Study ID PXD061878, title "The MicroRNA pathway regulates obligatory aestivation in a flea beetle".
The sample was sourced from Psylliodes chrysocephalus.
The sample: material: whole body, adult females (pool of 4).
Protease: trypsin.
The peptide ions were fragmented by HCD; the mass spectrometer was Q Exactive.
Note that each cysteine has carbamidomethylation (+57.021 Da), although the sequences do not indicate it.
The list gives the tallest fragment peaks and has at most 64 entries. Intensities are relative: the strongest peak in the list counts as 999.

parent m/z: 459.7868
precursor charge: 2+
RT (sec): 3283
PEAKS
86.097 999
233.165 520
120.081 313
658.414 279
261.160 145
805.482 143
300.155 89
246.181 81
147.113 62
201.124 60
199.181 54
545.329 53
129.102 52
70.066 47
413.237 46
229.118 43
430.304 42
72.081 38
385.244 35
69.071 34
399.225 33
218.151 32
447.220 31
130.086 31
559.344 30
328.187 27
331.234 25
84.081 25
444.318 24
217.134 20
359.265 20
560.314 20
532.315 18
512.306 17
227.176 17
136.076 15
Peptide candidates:
1. IFLDAIVK [firm]
Mods: none
Chemical formula: C45H75N9O11
Monoisotopic mass: 917.5586 Da
Error: +0.5 ppm
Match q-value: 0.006
Protein's organism: Psylliodes chrysocephalus
Measured neutral mass: 917.559 Da
Marked peaks:
- y1, 147.11
- y2, 246.18
- y3, 359.27
- y4, 430.30
- y5, 545.33
- y6, 658.41
- y7, 805.48
- b2, 261.16
- b5, 560.31
- y1-H2O, 129.10
- y1-NH3, 130.09
- a2, 233.17
- a5, 532.32
- internal LD-CO, 201.12
- internal LD, 229.12
- internal LDA, 300.16
- internal DAIV, 399.23
- internal LDAI, 413.24
- immonium V, 72.08
- immonium K-NH3, 84.08
- immonium L/I, 86.10
- immonium F, 120.08